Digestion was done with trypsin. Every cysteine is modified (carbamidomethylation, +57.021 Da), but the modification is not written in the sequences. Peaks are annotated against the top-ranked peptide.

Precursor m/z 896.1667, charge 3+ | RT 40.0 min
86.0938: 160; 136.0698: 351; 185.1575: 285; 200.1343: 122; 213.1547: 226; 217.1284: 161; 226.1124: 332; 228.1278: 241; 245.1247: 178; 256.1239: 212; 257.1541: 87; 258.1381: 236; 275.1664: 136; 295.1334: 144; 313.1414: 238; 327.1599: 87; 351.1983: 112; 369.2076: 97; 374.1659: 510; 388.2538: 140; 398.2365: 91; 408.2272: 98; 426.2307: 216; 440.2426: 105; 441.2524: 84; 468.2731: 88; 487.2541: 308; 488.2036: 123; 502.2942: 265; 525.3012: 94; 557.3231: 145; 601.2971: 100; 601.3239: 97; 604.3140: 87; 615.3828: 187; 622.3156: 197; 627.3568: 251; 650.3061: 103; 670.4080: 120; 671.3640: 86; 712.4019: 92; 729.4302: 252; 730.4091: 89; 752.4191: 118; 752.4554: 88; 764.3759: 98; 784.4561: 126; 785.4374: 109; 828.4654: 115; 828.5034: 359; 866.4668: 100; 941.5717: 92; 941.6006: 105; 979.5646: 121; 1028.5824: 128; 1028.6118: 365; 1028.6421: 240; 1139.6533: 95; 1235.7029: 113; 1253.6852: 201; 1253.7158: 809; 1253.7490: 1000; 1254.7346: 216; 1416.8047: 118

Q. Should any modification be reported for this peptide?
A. No, none.

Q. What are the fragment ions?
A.
86.0938: imm L/I
275.1664: y(2)
369.2076: b(4)-H2O
388.2538: y(3)
398.2365: internal-VALN
426.2307: internal-PQSL
468.2731: b(5)-H2O
487.2541: internal-PFEL
502.2942: y(4)
525.3012: internal-PQSLV
557.3231: b(6)
615.3828: y(5)
627.3568: y(11)++
670.4080: b(7)
712.4019: y(6)-NH3
729.4302: y(6)
784.4561: b(8)
828.5034: y(7)
941.5717: y(8)
1028.5824: b(10)
1028.6118: y(9)
1139.6533: y(10)-NH3
1235.7029: y(11)-H2O
1253.6852: b(12)-NH3
1253.7158: y(11)
1416.8047: y(12)

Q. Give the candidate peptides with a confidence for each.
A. {"LVSSVALNPFELYPQSLVNLNIQK": "99%"}

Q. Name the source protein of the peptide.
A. Phosphoglucosamine mutase (glmM, A0A7G1HLQ4, Helicobacter pylori), residues 359 to 382.